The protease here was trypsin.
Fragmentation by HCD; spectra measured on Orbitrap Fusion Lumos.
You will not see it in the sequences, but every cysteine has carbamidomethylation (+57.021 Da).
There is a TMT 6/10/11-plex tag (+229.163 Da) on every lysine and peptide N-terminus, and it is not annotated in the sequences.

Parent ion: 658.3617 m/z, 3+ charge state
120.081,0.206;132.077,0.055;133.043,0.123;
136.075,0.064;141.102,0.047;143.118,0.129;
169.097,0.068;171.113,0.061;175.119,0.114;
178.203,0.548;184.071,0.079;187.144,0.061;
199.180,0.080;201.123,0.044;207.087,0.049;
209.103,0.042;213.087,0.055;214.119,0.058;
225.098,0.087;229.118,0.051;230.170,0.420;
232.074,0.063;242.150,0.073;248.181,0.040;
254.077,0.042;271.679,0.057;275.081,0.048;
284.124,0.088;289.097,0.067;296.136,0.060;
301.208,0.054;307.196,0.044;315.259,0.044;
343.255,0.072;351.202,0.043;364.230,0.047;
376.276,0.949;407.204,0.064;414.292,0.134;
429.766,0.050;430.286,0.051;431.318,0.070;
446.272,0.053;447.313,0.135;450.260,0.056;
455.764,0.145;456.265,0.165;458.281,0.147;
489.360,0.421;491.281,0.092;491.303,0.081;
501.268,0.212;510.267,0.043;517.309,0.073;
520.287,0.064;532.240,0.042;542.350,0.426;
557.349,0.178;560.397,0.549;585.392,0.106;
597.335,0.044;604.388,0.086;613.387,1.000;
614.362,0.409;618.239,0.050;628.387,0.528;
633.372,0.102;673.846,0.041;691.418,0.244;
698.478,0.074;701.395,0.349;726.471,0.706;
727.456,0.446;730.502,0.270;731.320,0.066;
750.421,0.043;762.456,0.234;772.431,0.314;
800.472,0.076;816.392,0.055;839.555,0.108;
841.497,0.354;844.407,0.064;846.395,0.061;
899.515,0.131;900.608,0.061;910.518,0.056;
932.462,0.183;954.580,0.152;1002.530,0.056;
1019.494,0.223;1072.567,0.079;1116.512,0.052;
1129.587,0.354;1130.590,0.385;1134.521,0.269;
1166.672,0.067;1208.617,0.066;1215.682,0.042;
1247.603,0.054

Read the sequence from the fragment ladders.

Precursor neutral mass is 1972.063 Da (m/z 658.3617, charge state 3+).

y ladder from the C-terminus, baseline water + proton = 19.018:
y1 175.119: +156.101 = R
y? 446.272: +271.153 = a gap, left open
y? 517.309: +71.037 = A
y? 614.362: +97.053 = P
y? 701.395: +87.033 = S
y? 772.431: +71.036 = A
y? 932.462: +160.031 = C(+57.02)
y? 1019.494: +87.032 = S
y? 1134.521: +115.027 = D
y? 1247.603: +113.082 = L/I
Mass difference, last y ion to MH+: 725.47 = a gap, left open

Beginning at a proton (1.007), read the b ions from the N-terminus:
b1 301.208: +300.201 = A with the terminal +229.16
b2 414.292: +113.084 = L/I
b3 542.350: +128.058 = Q
b4 613.387: +71.037 = A
b5 726.471: +113.084 = L/I
b6 839.555: +113.084 = L/I
b7 954.580: +115.025 = D

The steps fix ALQALLDSCASPA<271.153>R, where a mass stands for residues that they leave open. Each L may be isoleucine.

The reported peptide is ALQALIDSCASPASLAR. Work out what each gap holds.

The gap of 271.153 is SLA, calculated 271.153.
Calculated mass 1972.061 Da; observed 1972.063 Da.

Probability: 99%
Peak assignments: 175.119 y1, 446.272 y4, 517.309 y5, 614.362 y6, 701.395 y7, 351.202 y7^2, 772.431 y8, 932.462 y9, 1019.494 y10, 1134.521 y11, 1247.603 y12, 301.208 b1, 414.292 b2, 542.350 b3, 613.387 b4, 726.471 b5, 839.555 b6, 954.580 b7, 597.335 y6-NH3, 1116.512 y11-H2O, 585.392 a4, 698.478 a5, 133.043 C(cam) immonium, 230.170 cleaved tag